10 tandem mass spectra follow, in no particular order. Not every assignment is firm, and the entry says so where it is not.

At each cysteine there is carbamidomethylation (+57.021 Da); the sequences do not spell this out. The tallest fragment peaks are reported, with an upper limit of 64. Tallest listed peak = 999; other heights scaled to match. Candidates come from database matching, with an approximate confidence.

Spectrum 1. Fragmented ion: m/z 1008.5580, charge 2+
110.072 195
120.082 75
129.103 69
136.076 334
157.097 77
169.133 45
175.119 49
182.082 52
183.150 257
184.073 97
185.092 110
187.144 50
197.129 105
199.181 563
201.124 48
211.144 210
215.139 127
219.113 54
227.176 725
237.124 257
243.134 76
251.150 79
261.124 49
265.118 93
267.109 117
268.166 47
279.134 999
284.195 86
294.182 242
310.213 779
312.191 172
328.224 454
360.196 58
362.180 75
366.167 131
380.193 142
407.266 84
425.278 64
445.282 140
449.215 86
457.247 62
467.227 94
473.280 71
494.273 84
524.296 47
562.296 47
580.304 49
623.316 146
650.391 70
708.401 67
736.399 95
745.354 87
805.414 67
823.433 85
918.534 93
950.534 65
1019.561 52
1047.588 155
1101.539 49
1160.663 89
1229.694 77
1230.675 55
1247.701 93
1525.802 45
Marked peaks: y1 +Y 182.082, y2 +P 279.134, y3 +S 366.167, y6 +HEL 745.354, b2 +LL 227.176, b3 +T 328.224, y2-H2O 261.124, b3-H2O 310.213, b4-H2O 473.280, a2 199.181, SP-CO internal 157.097, PL-CO internal 183.150, SP internal 185.092, LT-CO internal 187.144, LT-H2O internal 197.129, LS internal 201.124, PL internal 211.144, LT internal 215.139, TY-CO internal 237.124, EL internal 243.134, LH internal 251.150, TY internal 265.118, HE internal 267.109, PLT-H2O internal 294.182, PLT internal 312.191, LHE internal 380.193, PLTI internal 425.278, HELS internal 467.227, immonium H 110.072, immonium Y 136.076
Putative IDs:
1. LLTYPLTIGSVLHELSPY, 90%
PTMs: none; Backbone bonds with an ion: 6 of 17; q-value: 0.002; Organism: Neurospora crassa; Order taken from the database: Y4-L12, H13-L15

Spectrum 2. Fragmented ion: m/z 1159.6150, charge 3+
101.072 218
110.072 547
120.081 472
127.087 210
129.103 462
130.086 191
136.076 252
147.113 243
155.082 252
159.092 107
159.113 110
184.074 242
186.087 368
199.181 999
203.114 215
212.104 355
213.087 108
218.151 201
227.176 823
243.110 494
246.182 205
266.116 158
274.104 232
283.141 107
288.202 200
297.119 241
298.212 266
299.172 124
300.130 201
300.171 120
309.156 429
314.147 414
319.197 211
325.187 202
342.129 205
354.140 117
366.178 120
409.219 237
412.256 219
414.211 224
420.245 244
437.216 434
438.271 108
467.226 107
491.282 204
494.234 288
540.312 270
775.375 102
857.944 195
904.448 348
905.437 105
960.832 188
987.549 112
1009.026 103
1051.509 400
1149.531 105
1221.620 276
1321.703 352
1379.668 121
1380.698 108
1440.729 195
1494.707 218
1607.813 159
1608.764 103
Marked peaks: y1 +K 147.113, y2 +A 218.151, y3 +T 319.197, y4 +T 420.245, y5 +A 491.282, y9 904.448, y10 +F 1051.509, y13 +TNI 1379.668, y14 +D 1494.707, y15 +L 1607.813, y23++ 1221.620, b2 +II 227.176, b3 +A 298.212, b4 +N 412.256, b5 +Q 540.312, y1-H2O 129.103, y1-NH3 130.086, a2 199.181, GP-CO internal 127.087, GP internal 155.082, AN internal 186.087, PN internal 212.104, NQ internal 243.110, QGP internal 283.141, IAN internal 299.172, NQG internal 300.130, PPN internal 309.156, ANQ internal 314.147, PGGL internal 325.187, HLD internal 366.178, PPNQ internal 437.216, PGGLI internal 438.271, HLDT internal 467.226, PNQPG internal 494.234, immonium Q 101.072, immonium H 110.072, immonium F 120.081
Putative IDs:
1. IIANQGPPNQPGGLILFHLDTNIFGNNQATTAK with an M+2 precursor, 80%
2. IIANQGPPN[+0.9840]QPGGLILFHLDTNIFGNNQATTAK with an M+1 precursor, 5%
Organism: Neurospora crassa

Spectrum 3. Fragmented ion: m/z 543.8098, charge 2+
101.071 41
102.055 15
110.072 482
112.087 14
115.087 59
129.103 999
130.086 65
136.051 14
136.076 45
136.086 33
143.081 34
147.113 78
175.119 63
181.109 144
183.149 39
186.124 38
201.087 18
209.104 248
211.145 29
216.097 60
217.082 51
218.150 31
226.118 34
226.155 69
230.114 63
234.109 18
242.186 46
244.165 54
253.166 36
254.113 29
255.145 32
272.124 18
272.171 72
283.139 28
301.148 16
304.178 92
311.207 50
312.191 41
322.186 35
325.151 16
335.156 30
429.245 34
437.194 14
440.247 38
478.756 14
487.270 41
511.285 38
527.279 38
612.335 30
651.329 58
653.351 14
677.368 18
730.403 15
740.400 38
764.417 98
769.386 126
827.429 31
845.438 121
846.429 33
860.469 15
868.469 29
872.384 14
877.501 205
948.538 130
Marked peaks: y1 +R 175.119, y2 +P 272.171, y5 +NQH 651.329, y6 +L 764.417, y7 +L 877.501, y8 +A 948.538, b2 +HA 209.104, b3 +L 322.186, b6 +LNQ 677.368, y2-NH3 255.145, y7-NH3 860.469, b3-H2O 304.178, a2 181.109, immonium Q 101.071, immonium H 110.072, immonium R-NH3 112.087
Putative IDs:
1. HALLNQHPR with an M+1 precursor, 90%
PTMs: none; Backbone bonds with an ion: 7 of 8; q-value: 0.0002; Organism: Neurospora crassa; Order taken from the database: N5-Q6

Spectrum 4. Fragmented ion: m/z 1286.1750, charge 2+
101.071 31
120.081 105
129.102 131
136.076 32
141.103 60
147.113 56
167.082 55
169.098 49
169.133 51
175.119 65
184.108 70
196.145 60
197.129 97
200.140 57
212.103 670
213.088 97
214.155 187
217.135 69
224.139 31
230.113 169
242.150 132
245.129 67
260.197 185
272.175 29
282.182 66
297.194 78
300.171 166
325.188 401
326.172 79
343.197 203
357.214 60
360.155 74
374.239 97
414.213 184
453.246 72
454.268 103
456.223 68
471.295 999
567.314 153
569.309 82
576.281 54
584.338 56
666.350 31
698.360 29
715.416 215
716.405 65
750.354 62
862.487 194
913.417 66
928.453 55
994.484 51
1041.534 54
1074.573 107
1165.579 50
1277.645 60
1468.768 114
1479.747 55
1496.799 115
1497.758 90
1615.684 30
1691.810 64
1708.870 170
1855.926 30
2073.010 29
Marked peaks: y1 +K 147.113, y2 +I 260.197, y3 +N 374.239, y4 +P 471.295, y6 +PF 715.416, y7 +F 862.487, y9 +PD 1074.573, b2 +QI 242.150, b3 +T 343.197, b5 +QL 584.338, b14 1496.799, b16 +PD 1708.870, b17 +F 1855.926, y1-H2O 129.102, y3-NH3 357.214, y4-NH3 454.268, b2-H2O 224.139, b3-H2O 325.188, b3-NH3 326.172, b4-H2O 453.246, b5-NH3 567.314, b6-NH3 698.360, b14-NH3 1479.747, b19-H2O++ 1041.534, a1 101.071, a2 214.155, PN-CO internal 184.108, PN internal 212.103, PD internal 213.088, FP-CO internal 217.135, TQ internal 230.113, FP internal 245.129, PDF internal 360.155, DRSP internal 456.223, PFPNI internal 569.309, immonium F 120.081
Putative IDs:
1. QITQLMGGVDRSPLPDFPFPNIK with an M+1 precursor, 90%
PTMs: none; Backbone bonds with an ion: 10 of 22; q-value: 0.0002; Organism: Neurospora crassa; Order taken from the database: Q1-I2, Q4-L5, M6-L14, P15-D16, P18-F19

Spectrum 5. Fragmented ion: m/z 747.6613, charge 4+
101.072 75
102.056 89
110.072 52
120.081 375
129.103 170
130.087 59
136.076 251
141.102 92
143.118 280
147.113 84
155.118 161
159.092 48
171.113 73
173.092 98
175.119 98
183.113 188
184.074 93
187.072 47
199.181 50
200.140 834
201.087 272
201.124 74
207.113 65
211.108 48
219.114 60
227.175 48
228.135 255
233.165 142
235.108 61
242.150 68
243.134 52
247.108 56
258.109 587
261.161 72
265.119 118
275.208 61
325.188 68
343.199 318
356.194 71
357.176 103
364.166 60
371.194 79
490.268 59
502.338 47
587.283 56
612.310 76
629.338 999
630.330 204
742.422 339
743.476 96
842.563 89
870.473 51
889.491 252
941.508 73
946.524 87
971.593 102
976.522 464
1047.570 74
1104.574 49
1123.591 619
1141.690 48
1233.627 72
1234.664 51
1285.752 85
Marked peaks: y1 +K 147.113, y2 +K 275.208, y6 743.476, y8 +EV 971.593, y10 +GL 1141.690, y12 +GS 1285.752, b2 +NI 228.135, b3 +E 357.176, y1-H2O 129.103, y1-NH3 130.087, b2-NH3 211.108, a2 200.140, AGL internal 242.150, LNQ internal 356.194, immonium Q 101.072, immonium E 102.056, immonium Y 136.076
Putative IDs:
1. NIEYAGLSDRIEVIQGSGLEVLNQLKK with an M+1 precursor, 85%
PTMs: none; Backbone bonds with an ion: 8 of 26; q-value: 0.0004; Organism: Neurospora crassa; Order taken from the database: N1-I2, Y4-Q15, G16-S17, G18-L19, E20-V21, L22-L25

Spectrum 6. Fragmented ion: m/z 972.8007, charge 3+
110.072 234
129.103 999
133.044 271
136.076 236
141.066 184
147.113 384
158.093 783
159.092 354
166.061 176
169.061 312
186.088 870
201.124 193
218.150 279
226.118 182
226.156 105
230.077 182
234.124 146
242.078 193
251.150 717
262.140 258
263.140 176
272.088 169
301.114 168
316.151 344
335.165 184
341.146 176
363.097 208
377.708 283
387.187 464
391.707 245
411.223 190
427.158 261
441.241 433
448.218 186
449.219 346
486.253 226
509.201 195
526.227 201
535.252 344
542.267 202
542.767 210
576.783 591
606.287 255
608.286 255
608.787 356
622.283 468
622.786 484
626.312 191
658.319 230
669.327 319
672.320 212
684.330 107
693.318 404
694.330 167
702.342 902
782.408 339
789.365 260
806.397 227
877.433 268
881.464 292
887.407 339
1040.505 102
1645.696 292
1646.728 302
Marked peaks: y1 +K 147.113, y2 +A 218.150, y7 702.342, b2 +NA 186.088, b3 +D 301.114, y1-H2O 129.103, y2-NH3 201.124, y3-NH3 316.151, y7-H2O 684.330, b2-NH3 169.061, b5-H2O 427.158, b6-H2O 526.227, a2 158.093, SDLA internal 387.187
Putative IDs:
1. NADGSVISDLAVKPLSNDESNSPGTNDAK with an M+1 precursor, 70%
2. NADGSVISDLAVKPLSN[+0.9840]DESNSPGTNDAK, 10%
3. NADGSVISDLAVKPLSNDESN[+0.9840]SPGTNDAK, 10%
Organism: Neurospora crassa

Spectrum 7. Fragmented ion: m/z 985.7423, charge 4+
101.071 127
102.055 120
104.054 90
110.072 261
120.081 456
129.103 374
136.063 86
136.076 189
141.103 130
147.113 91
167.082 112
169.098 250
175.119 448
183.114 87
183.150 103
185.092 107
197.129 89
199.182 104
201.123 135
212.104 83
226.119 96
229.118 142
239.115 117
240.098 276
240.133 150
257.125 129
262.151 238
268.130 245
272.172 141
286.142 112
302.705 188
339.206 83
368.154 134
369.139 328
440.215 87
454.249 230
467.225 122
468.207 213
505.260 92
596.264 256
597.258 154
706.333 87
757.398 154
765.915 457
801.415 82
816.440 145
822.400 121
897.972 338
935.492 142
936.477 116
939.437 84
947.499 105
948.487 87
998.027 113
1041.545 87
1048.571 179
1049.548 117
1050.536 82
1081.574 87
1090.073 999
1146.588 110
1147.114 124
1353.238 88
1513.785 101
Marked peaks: y1 +R 175.119, y13++ 765.915, y14++ +T 816.440, y15++ +Y 897.972, y16++ +V 947.499, y17++ +T 998.027, y18++ +S 1041.545, y19++ +P 1090.073, b2 +QQ 257.125, b8 939.437, y13-NH3 1513.785, y13-NH3++ 757.398, b2-H2O 239.115, b2-NH3 240.098, b3-H2O 368.154, b3-NH3 369.139, b4-H2O 467.225, b4-NH3 468.207, b5-H2O 596.264, b5-NH3 597.258, a1 101.071, PA-CO internal 141.103, PS-H2O internal 167.082, PA internal 169.098, TV-H2O internal 183.114, PS internal 185.092, TV internal 201.123, EV internal 229.118, PST-H2O internal 268.130, PST internal 286.142, PPMK internal 454.249, immonium E 102.055, immonium M 104.054, immonium F 120.081, immonium Y 136.076
Putative IDs:
1. QQEVEPPMKS[+79.9663]PAMLLPSTVYTPPTSAFNRPFIQR with an M+2 precursor, 90%
PTMs: phosphorylation on S10; Backbone bonds with an ion: 10 of 33; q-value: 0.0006; Organism: Neurospora crassa; Order taken from the database: E3-M8, K9-L15, P22-Q33

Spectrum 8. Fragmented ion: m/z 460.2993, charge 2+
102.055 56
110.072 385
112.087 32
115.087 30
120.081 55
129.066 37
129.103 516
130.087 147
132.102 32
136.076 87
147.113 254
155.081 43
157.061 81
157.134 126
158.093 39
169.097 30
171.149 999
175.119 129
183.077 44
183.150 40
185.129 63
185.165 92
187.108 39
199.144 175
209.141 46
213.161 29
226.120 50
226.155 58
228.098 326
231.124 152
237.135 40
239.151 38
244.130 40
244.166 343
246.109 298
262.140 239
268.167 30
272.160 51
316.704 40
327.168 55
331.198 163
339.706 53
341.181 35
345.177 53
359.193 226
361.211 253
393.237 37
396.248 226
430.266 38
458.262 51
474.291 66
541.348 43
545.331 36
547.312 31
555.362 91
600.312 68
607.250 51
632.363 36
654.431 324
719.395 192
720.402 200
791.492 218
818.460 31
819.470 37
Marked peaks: y1 +L 132.102, y5 555.362, y6 +V 654.431, y7 +H 791.492, y7++ 396.248, immonium H 110.072, immonium R-NH3 112.087
Putative IDs:
1. KHVRPGLL, 65%

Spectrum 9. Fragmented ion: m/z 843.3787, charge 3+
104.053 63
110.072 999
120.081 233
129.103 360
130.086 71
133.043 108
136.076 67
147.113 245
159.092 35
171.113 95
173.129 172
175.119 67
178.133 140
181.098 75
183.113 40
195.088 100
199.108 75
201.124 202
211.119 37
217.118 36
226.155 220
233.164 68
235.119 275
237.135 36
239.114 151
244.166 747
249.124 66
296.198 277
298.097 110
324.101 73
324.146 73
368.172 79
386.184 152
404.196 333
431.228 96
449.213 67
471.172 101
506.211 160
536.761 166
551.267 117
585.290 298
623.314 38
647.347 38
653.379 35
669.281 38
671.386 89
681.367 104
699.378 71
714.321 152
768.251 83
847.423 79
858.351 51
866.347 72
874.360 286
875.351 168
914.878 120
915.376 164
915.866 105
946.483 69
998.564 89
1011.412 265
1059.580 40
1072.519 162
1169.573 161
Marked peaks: y1 +K 147.113, y2 +P 244.166, y3 +C 404.196, y4 +F 551.267, y5 +Y 714.321, y6 +C 874.360, y7 +H 1011.412, y7++ 506.211, y14++ 866.347, y15++ +P 914.878, b2 +LS 201.124, b6 699.378, y1-H2O 129.103, y1-NH3 130.086, y2-H2O 226.155, y3-H2O 386.184, b2-H2O 183.113, b3-H2O 296.198, b6-H2O 681.367, a2 173.129, a6 671.386, PT-CO internal 171.113, PT-H2O internal 181.098, PT internal 199.108, TH-CO internal 211.119, HP internal 235.119, TH internal 239.114, FT internal 249.124, HC internal 298.097, CY internal 324.101, CYF internal 471.172, immonium M 104.053, immonium H 110.072, immonium F 120.081, immonium C(cam) 133.043, immonium Y 136.076, y15++ iso1 915.376
Putative IDs:
1. LSIFTHPTESGNTMHCYFCPK with an M+1 precursor, 99%
PTMs: only the fixed ones; Backbone bonds with an ion: 10 of 20; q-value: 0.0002; Organism: Neurospora crassa; Order taken from the database: L1-S2, I3-H6, T8-M14

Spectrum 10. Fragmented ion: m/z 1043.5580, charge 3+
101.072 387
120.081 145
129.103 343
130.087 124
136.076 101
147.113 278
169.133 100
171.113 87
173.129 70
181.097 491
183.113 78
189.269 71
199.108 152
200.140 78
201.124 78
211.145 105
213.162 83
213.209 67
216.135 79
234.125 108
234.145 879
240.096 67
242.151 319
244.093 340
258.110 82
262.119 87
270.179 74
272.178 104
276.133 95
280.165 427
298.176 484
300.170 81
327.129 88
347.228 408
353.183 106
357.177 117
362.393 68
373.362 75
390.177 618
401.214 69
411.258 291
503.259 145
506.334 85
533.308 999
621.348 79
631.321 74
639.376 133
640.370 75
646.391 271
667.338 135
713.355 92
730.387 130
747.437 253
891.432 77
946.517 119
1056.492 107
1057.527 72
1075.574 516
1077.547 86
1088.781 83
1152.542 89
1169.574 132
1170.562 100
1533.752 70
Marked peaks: y1 +K 147.113, y2 +S 234.145, y3 +L 347.228, y4 +W 533.308, y5 +I 646.391, y6 +T 747.437, y9 +EQA 1075.574, b2 +NF 262.119, b3 +Q 390.177, b4 +L 503.259, b5 +Q 631.321, b6 +V 730.387, y1-H2O 129.103, y1-NH3 130.087, y2-H2O 216.135, b6-NH3 713.355, b10-NH3 1170.562, a2 234.125, PT-CO internal 171.113, TV-CO internal 173.129, PT-H2O internal 181.097, TV-H2O internal 183.113, PT internal 199.108, TV internal 201.124, IP internal 211.145, EQ-H2O internal 240.096, QL internal 242.151, NE internal 244.093, EQ internal 258.110, FQ internal 276.133, PTV-H2O internal 280.165, PTV internal 298.176, IW internal 300.170, LDQ internal 357.177, IPTV internal 411.258, immonium Q 101.072, immonium F 120.081
Putative IDs:
1. NFQLQVNETIPTVLLDQVEQATIWLSK with an M+1 precursor, 85%
2. NFQLQVNETIPTVLLDQ[+0.9840]VEQATIWLSK, 10%
3. NFQLQVN[+0.9840]ETIPTVLLDQVEQATIWLSK, 5%
PTMs: none; Backbone bonds with an ion: 12 of 26; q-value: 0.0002; Organism: Neurospora crassa; Order taken from the database: N1-F2, N7-V18, E19-A21

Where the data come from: Sample source (organism): Neurospora crassa. Cleavage enzyme: trypsin. Which instrument? Q Exactive.